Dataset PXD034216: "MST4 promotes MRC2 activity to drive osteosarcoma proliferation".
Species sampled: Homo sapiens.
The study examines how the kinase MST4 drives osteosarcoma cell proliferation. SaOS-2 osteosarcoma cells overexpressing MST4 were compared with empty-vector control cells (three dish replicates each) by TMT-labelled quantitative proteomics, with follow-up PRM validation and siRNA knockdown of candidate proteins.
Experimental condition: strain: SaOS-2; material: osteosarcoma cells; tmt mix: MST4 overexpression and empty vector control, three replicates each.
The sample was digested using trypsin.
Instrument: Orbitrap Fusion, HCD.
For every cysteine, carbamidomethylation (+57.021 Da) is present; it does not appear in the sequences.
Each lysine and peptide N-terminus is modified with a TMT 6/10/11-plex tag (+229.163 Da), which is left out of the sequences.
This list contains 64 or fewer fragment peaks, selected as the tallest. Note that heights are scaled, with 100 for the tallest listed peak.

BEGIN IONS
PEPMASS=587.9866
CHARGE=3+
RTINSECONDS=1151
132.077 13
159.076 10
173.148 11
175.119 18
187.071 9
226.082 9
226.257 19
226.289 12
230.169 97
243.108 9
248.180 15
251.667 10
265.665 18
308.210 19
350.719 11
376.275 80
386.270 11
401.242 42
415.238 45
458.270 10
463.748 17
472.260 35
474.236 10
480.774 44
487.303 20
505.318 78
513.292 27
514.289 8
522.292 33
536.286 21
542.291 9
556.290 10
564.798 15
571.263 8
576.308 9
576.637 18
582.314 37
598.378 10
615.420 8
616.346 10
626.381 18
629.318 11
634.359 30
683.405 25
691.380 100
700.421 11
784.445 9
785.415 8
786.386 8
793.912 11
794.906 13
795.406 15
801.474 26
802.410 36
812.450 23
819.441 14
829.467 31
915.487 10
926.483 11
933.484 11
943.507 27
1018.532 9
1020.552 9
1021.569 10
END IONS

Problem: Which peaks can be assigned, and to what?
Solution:
- 691.380: y4
- 230.169: cleaved tag
- 376.275: y1
- 505.318: y2
- 415.238: b6++
- 582.314: precursor-NH3+++
- 802.410: y5-NH3
- 472.260: b7++
- 829.467: b6
- 634.359: y3
- 943.507: b7
- 513.292: b3-NH3
- 801.474: a6
- 683.405: b5-NH3
- 812.450: b6-NH3
- 536.286: b8++
- 487.303: y2-H2O
- 265.665: b3++
- 626.381: b4-NH3
- 463.748: b7-NH3++
- 564.798: b9++
- 819.441: y5
- 386.270: b1
- 629.318: b10++
- 926.483: b7-NH3
- 933.484: y6
- 350.719: b5++
- 700.421: b5
- 556.290: b9-NH3++
- 159.076: internal-GE-CO
- 616.346: y3-H2O
- 187.071: internal-GE
- 243.108: internal-NQ

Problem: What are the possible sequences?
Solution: RGSIGENQGEEK
Chance of being right: 0.99
Could also be: none

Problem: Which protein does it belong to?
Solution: Isoform 2 of Caldesmon (CALD1, Q05682-2), residues 200 to 211 (other genes whose proteins hold it: 1).